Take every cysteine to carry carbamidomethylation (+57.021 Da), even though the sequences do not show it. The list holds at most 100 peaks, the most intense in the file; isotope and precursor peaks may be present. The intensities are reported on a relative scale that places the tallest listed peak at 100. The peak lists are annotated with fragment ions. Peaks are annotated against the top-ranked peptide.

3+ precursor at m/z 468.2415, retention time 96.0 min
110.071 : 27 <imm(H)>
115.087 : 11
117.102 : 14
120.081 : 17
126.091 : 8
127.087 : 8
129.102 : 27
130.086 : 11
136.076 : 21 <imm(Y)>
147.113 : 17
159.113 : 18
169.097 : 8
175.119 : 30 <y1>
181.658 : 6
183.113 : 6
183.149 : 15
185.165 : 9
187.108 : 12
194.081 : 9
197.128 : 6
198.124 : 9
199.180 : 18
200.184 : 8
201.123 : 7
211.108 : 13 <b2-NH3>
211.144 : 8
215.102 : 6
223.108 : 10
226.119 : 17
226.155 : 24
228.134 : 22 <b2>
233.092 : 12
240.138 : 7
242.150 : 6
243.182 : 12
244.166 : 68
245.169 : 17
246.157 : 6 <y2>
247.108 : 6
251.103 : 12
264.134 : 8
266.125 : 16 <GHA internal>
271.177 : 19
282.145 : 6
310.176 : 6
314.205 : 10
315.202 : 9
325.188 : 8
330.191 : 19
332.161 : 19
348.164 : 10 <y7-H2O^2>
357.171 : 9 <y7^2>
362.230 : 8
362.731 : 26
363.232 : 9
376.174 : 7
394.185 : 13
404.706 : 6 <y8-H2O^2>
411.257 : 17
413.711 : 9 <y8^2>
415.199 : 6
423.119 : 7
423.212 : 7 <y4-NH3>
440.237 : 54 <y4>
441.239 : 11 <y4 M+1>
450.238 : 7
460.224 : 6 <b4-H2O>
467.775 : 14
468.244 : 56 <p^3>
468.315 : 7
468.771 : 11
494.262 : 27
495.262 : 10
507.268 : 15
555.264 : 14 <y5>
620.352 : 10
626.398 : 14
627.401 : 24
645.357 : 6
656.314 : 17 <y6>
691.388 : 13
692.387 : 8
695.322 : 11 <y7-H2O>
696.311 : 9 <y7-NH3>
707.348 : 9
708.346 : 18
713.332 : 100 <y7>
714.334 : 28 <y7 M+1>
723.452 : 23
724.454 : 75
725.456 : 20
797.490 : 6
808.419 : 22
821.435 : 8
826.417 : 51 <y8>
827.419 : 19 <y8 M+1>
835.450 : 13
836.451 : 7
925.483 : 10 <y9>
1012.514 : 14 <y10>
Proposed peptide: VQYSVIGTDGHAR
Assignment confidence: firm, 99%
Close rivals: -
PTMs: none; Error: +1.8 ppm; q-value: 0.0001; Precursor neutral mass: 1401.703 Da; Order taken from the database: V1-Q2, G10-H11

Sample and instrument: Source organism: Mycobacterium tuberculosis H37Rv. Digest: trypsin. The instrument was Orbitrap Eclipse.